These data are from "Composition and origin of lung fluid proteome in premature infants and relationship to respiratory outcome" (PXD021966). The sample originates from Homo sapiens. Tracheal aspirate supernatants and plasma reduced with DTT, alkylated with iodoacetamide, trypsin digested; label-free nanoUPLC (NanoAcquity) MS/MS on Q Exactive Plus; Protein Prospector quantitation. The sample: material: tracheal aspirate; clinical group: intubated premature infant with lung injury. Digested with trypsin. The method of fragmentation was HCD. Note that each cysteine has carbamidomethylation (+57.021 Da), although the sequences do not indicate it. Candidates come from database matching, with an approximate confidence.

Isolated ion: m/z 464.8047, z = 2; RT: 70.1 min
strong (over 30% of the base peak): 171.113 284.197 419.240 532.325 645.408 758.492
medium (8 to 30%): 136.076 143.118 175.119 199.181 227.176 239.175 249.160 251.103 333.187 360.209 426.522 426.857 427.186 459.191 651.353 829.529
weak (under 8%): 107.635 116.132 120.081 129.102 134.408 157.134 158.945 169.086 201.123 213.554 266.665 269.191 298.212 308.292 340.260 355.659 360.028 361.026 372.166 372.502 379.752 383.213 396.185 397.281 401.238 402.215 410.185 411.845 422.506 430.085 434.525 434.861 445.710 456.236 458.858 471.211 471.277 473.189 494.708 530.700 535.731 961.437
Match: VAIIIPFR
Probability: 98%
Explained intensity: 66%
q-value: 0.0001
Observed mass: 927.595 Da
Stretches of unproven order: P6-F7
Fragment matches:
* 120.081 = immonium F
* 143.118 = a2+
* 171.113 = b2+
* 175.119 = y1+
* 199.181 = internal II-CO
* 227.176 = internal II
* 266.665 = y4++
* 284.197 = b3+
* 298.212 = internal AII
* 340.260 = internal III
* 379.752 = y6++
* 397.281 = b4+
* 402.215 = y3-NH3+
* 419.240 = y3+
* 532.325 = y4+
* 645.408 = y5+
* 758.492 = y6+
* 829.529 = y7+